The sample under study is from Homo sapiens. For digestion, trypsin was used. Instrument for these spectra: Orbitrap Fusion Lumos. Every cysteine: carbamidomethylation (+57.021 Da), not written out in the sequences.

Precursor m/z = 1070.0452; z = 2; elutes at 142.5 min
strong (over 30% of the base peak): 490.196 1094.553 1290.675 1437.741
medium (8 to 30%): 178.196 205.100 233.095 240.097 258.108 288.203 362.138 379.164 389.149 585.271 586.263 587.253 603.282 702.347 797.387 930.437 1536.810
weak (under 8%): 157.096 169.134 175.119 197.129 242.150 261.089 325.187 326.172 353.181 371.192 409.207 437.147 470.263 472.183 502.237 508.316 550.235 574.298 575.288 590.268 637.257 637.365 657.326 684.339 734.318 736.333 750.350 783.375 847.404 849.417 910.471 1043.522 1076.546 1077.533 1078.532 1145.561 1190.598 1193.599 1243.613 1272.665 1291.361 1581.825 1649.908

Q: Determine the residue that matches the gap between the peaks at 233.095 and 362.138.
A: The gap is 129.043, which matches glutamate (E), residue mass 129.043.

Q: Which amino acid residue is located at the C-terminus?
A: The residue is lysine (K).

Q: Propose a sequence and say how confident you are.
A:
1. TMEQIVFPVPSICEFLTK (secure, 99%)

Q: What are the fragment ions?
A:
508.316 → y4
797.387 → y6
910.471 → y7
1094.553 → y9
1290.675 → y11
1437.741 → y12
1536.810 → y13
1649.908 → y14
233.095 → b2
362.138 → b3
490.196 → b4
603.282 → b5
702.347 → b6
849.417 → b7
1076.546 → y9-H2O
1077.533 → y9-NH3
1272.665 → y11-H2O
472.183 → b4-H2O
585.271 → b5-H2O
684.339 → b6-H2O
205.100 → a2
575.288 → a5
169.134 → int PV-CO
197.129 → int PV
240.097 → int EQ-H2O
242.150 → int QI
258.108 → int EQ
261.089 → int ME
353.181 → int EQI-H2O
371.192 → int EQI
389.149 → int MEQ
437.147 → int CEF
470.263 → int EQIV
502.237 → int MEQI
550.235 → int ICEF
587.253 → int PSICE
734.318 → int PSICEF
1078.532 → y9-NH3 isotope

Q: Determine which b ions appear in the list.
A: b2, b3, b4, b5, b6 and b7.